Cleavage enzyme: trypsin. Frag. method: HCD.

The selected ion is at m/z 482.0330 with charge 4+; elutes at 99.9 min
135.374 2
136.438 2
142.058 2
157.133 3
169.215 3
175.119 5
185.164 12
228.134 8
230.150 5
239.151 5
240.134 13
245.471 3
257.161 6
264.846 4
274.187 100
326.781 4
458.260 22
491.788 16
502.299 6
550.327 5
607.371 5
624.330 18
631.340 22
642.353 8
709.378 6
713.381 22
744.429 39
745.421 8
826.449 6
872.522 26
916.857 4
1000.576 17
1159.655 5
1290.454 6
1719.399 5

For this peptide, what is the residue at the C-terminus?
Residue: arginine (R).

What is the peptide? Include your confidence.
TKIDPSALVQKLELDVR
Match confidence: almost certain

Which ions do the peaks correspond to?
175.12 y1, 228.13 int. VQ, 230.15 b2, 257.16 y2-NH3, 274.19 y2, 458.26 b4, 491.79 y8-H2O^2, 502.30 y4, 550.33 y9^2, 624.33 b6-H2O, 631.34 y5, 713.38 b7, 744.43 y6, 872.52 y7, 1000.58 y8

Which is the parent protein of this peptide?
Ribosome biogenesis protein SLX9 homolog (SLX9, Q9NSI2), residues 56 to 72.

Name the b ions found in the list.
b2, b4 and b7.